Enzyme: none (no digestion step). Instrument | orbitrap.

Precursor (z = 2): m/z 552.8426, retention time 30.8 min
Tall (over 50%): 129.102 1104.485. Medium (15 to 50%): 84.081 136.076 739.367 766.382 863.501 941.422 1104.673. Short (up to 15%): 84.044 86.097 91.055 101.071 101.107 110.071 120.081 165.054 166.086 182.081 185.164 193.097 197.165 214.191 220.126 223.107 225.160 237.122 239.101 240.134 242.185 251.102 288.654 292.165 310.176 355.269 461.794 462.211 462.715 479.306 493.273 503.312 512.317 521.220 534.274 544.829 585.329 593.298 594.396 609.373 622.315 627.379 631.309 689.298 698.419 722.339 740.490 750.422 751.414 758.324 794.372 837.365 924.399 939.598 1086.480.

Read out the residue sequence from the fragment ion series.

The precursor appears at m/z 552.8426 with charge 2+; its neutral mass is 1103.671 Da.

y series from the C-terminal end, starting value H2O + H+ (19.018):
y1 166.086: +147.068 = F
y2 237.122: +71.036 = A
y4 493.273: +256.151 = possibly K + Q (order not shown)
y5 622.315: +129.042 = E
y6 750.422: +128.107 = K
y7 863.501: +113.079 = L/I
The last y ion falls 241.18 short of MH+, which corresponds to possibly K + L/I (order not shown)

The b ladder begins at 1.007 (a proton) and is read from the N-terminus:
b2 242.185: +241.178 = possibly K + L/I (order not shown)
b3 355.269: +113.084 = L/I
b ion 740.490: +385.221 = a gap, left open
b ion 939.598: +199.108 = possibly A + Q (order not shown)
Gap from the last b ion to MH+ - H2O: 147.07 = F

The complement of y 493.273 lies 128.08 from b 740.490: K
The complement of y 237.122 lies 128.07 from b 740.490: Q

The steps fix [gap 241.178]LKEKQAF, where a mass stands for residues that they leave open. L = Leu or Ile.

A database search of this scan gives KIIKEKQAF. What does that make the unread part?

- KI: calculated 241.179, observed 241.178
The peptide's calculated mass is 1103.670 Da.

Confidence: almost certain
Matched peaks:
imm(E-H2O)	84.044
imm(K-NH3)	84.081
imm(L/I)	86.097
imm(Q)	101.071
a_1	101.107
imm(F)	120.081
y_1	166.086
a_2	214.191
b_2-NH3	225.160
y_2	237.122
b_2	242.185
b_3	355.269
b_8-NH3++	461.794
y_4	493.273
b_5-H2O	594.396
y_5	622.315
b_6	740.490
y_6	750.422
y_7	863.501
b_8	939.598
precursor	1104.673